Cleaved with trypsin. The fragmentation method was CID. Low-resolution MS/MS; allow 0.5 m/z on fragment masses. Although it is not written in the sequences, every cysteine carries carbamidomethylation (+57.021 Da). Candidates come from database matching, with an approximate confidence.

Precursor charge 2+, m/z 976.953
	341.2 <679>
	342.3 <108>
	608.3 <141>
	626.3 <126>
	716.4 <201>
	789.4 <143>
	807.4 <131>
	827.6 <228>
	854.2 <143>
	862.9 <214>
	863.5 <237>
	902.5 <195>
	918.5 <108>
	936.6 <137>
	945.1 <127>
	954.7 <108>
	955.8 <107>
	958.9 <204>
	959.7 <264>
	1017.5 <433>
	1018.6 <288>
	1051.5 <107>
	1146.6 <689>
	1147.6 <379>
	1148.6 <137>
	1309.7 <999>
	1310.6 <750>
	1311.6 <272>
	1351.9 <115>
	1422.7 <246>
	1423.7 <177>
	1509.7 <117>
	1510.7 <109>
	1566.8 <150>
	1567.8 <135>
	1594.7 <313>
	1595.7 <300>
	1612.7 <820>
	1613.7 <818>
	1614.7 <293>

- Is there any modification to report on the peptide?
  Yes. Mods: oxidation on M13.

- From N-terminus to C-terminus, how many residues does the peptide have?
  Length: 17 residues.

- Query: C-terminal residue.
  That is lysine (K).

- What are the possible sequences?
  1. EVASGSLYEDWDM(ox)LPPK (confident, 99%)

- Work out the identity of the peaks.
    1309.7 y10
  1612.7 b14
  1613.7 b14 iso1
  1310.6 y10 iso1
  1146.6 y9
  341.2 y3
  1017.5 y8
  1147.6 y9 iso1
  1594.7 b14-H2O
  1595.7 b14-H2O iso1
  1018.6 y8 iso1
  1422.7 y11
  827.6 y14++
  862.9 y15++
  716.4 y6
  902.5 y7
  1423.7 y11 iso1
  1566.8 y13
  789.4 b8-H2O
  854.2 y15-H2O++
  936.6 b9
  1567.8 y13 iso1
  807.4 b8
  626.3 b7-H2O
  1509.7 y12
  1510.7 y12 iso1
  918.5 b9-H2O
  1051.5 b10

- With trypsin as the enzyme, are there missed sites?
  Zero missed sites.

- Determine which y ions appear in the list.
  y3, y6, y7, y8, y9, y10, y11, y12, y13, y14 and y15.

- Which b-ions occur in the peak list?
  b8, b9, b10 and b14.